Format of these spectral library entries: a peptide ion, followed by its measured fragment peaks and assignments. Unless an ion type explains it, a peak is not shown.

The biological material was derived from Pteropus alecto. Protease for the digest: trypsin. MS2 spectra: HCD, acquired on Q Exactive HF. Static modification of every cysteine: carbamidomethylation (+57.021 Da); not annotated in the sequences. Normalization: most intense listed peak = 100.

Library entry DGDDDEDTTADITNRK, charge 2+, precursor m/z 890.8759
1019.539:100 "y9",631.389:98 "y5",817.452:95 "y7",518.304:89 "y4",1134.565:88 "y10",918.497:88 "y8",288.082:63 "b3",833.358:58 "y15^2",
746.411:56 "y6",173.055:56 "b2",1263.617:55 "y11",417.256:45 "y3",882.364:38 "p-NH3^2",518.136:38 "b5",360.102:36 "int. DDE",881.882:35 "p-H2O^2",
501.275:34 "y4-NH3",245.075:25 "int. DE",738.822:24 "y13-NH3^2",689.817:24 "y12^2",145.060:24 "a2",216.097:22 "int. TN"
ID confidence: 0.99

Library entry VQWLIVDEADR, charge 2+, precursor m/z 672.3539
228.134:100 "b2",1116.569:85 "y9",817.406:54 "y7",704.321:46 "y6",175.119:45 "y1",930.483:37 "y8",490.230:30 "y4",159.091:27 "immonium W",
211.107:27 "b2-NH3",414.212:26 "b3",605.250:20 "y5",272.175:18 "int. WL-CO",527.296:14 "b4",300.169:12 "int. WL",245.077:8 "int. DE",200.140:8 "a2",
101.072:8 "immonium Q",158.091:6 "y1-NH3"
ID confidence: 0.99

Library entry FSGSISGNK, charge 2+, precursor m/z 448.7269
120.081:100 "immonium F",129.103:21 "y1-H2O",207.113:21 "a2",749.380:14 "y8",662.347:13 "y7",405.210:12 "y4",201.124:9 "int. SI",235.108:7 "b2",
130.087:6 "y1-NH3",147.113:6 "y1",318.178:5 "y3",261.156:4 "y2",173.129:4 "int. SI-CO",345.176:3 "int. SGSI",518.296:3 "y5",183.113:2 "int. SI-H2O",
217.099:2 "b2-H2O",292.129:2 "b3",605.327:2 "y6",145.061:2 "int. SG",232.093:2 "int. SGS",274.119:2 "b3-H2O",388.183:2 "y4-NH3",244.130:2 "y2-NH3",
731.365:1 "y8-H2O",644.335:1 "y7-H2O",361.150:1 "b4-H2O",387.199:1 "y4-H2O"
ID confidence: 0.99

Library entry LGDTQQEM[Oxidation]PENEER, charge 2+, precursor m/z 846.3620
773.343:100 "y6",175.119:23 "y1",985.415:23 "y8-CH4SO",920.372:22 "y7",856.379:21 "y7-CH4SO",304.162:20 "y2",1049.410:18 "y8",230.114:16 "int. TQ",
1177.465:16 "y9",1113.480:15 "y9-CH4SO",286.139:14 "b3",547.247:13 "y4",756.325:12 "y6-NH3",189.087:11 "int. DT-CO",171.113:10 "b2",387.183:9 "b4",
369.177:9 "b4-H2O",433.202:8 "y3",101.072:8 "immonium Q",341.144:7 "int. PEN",217.083:6 "int. DT"
ID confidence: 0.99

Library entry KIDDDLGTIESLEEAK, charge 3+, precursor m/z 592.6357
805.394:100 "y7",676.350:83 "y6",129.102:83 "y1-H2O",218.150:63 "y2",840.409:50 "b8-H2O",858.421:48 "b8",201.123:43 "y2-NH3",147.113:39 "y1",
476.235:37 "y4",102.055:37 "immonium E",587.267:36 "b5",347.192:29 "y3",243.134:28 "int. IE",757.373:27 "b7",787.382:26 "y7-H2O",329.182:26 "y3-H2O",
130.086:25 "y1-NH3",187.144:23 "int. TI-CO",215.139:22 "int. TI",589.323:21 "y5",700.353:16 "b6",918.475:16 "y8",259.091:16 "int. EE",458.222:15 "y4-H2O",
346.088:15 "int. DDD",330.167:13 "y3-NH3",200.139:12 "y2-H2O",569.251:11 "b5-H2O",472.241:10 "b4",131.081:10 "int. GT-CO",141.066:9 "int. GT-H2O",357.213:9 "b3",
159.076:9 "int. GT",570.241:9 "b5-NH3",214.192:8 "a2",241.082:8 "int. EE-H2O",229.117:8 "int. ID"
ID confidence: 0.99